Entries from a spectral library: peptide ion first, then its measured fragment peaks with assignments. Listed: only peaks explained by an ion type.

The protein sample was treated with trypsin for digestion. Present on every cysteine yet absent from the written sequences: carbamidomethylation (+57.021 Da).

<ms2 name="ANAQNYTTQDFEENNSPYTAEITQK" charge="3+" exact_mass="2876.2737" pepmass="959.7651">
<mz>200.103 202.082 229.093 230.113 233.128 235.108 243.109 257.124 258.146 261.123 263.101 275.171 277.118 314.145 316.126 344.160 345.140 362.171 368.156 376.219 385.183 445.171 482.197 489.301 499.224 562.251 618.348 645.260 662.291 675.333 689.383 745.323 746.310 790.431 953.501 975.423 1032.538 1050.547 1137.577 1234.601 1251.618 1365.648 1366.641 1494.691</mz>
<i>0.042 0.041 0.033 0.132 0.120 0.085 0.036 0.264 0.077 0.046 0.037 0.039 0.032 0.082 0.081 0.042 0.085 0.116 0.045 0.545 0.093 0.030 0.125 0.272 0.103 0.146 0.190 0.141 0.122 0.127 0.257 0.031 0.093 0.311 0.152 0.034 0.032 1.000 0.283 0.044 0.092 0.034 0.043 0.050</i>
<ann>"internal AQ" "internal NS" "internal NN" "internal TQ" "internal PY-CO" "internal DF-CO" "internal QN" "b3" "y2-NH3" "internal PY" "internal DF" "y2" "internal FE" "internal NAQ" "internal NNS" "internal PYT-H2O" "internal TQD" "internal PYT" "b4-NH3" "y3" "b4" "internal ENNS" "b5-NH3" "y4" "b5" "internal PYTAE" "y5" "b6-NH3" "b6" "internal PYTAEI" "y6" "b7-H2O" "b7-NH3" "y7" "y8" "b9-NH3" "y9-H2O" "y9" "y10" "y11-NH3" "y11" "y12" "y12 isotope" "y13"</ann>
</ms2>
Certainty: 0.99

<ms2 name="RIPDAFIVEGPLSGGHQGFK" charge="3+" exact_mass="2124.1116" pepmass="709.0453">
<mz>147.113 155.082 173.129 183.149 185.165 201.124 211.144 213.161 229.118 286.138 351.203 355.197 357.178 461.248 479.261 482.270 553.315 672.381 700.378 730.367 785.465 800.375 813.465 817.396 884.537 912.526 930.484 931.483 1027.539 1041.569 1084.547 1098.594 1195.574 1213.597 1312.669 1313.680</mz>
<i>0.182 0.195 0.065 0.312 0.063 0.083 0.184 0.061 0.118 0.058 0.095 0.088 0.103 0.056 0.053 0.269 0.355 0.087 1.000 0.304 0.297 0.072 0.961 0.754 0.077 0.251 0.103 0.108 0.423 0.296 0.473 0.417 0.083 0.300 0.080 0.090</i>
<ann>"y1" "internal GP" "internal LS-CO" "internal IP-CO" "internal IV-CO" "internal LS" "internal IP" "internal IV" "internal VE" "internal VEG" "y3" "internal GPLS" "y7-NH3++" "y4-H2O" "y4" "b4" "b5" "a6" "b6" "y7" "a7" "y8-NH3" "b7" "y8" "a8" "b8" "y9" "y9 isotope" "y10" "b9" "y11" "b10" "y12-H2O" "y12" "y13" "y13 isotope"</ann>
</ms2>
Certainty: 0.99